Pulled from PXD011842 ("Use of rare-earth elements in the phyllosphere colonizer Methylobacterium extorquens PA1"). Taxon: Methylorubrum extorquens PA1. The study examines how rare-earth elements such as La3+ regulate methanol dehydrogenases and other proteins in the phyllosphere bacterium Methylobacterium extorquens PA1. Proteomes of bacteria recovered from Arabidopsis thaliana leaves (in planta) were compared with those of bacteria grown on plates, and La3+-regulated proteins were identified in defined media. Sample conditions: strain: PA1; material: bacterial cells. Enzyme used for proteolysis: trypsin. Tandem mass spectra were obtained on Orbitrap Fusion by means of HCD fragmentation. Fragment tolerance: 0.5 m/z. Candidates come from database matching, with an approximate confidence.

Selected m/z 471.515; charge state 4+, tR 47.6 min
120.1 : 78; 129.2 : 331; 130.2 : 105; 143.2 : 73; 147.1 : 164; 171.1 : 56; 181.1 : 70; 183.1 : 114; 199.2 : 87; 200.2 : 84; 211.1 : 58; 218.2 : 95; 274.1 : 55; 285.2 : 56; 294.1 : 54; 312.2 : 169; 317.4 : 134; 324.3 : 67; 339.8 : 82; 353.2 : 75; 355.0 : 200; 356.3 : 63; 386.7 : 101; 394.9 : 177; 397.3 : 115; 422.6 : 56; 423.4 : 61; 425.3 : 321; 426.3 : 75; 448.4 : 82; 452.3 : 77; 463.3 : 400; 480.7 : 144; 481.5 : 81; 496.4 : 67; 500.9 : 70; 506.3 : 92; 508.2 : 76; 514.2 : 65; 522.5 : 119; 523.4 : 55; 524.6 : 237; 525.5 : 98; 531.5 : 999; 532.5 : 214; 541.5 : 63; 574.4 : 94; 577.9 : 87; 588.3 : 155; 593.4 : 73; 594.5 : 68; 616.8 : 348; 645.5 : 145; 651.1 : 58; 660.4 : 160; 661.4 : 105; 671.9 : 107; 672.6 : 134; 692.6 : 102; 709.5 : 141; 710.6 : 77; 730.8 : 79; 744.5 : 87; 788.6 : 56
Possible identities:
#1 TPILVQGITGDKGTFHAK (confidence 99%)
Chemical formula: C85H139N23O25; Calculated monoisotopic mass: 1882.0312 Da; Explained intensity: 47%; Bond coverage: 12 of 17; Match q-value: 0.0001; From protein: Succinate--CoA ligase [ADP-forming] subunit alpha (mtkB, A0A1S1P988); Protein positions: 9-26; Residues the ladder does not order: T1-P2, V5-Q6, G13-H16
Assigned peaks: 531.5 is y10++, 616.8 is y12++, 129.2 is y1-H2O, 425.3 is b4, 394.9 is y7++, 312.2 is b3, 147.1 is y1, 660.4 is y6, 480.7 is y9++, 709.5 is b7, 397.3 is a4, 218.2 is y2, 506.3 is b5-H2O, 199.2 is b2, 120.1 is imm F, 452.3 is y8++, 710.6 is b7 isotope, 426.3 is b4 isotope, 181.1 is b2-H2O, 788.6 is y7, 171.1 is a2, 294.1 is b3-H2O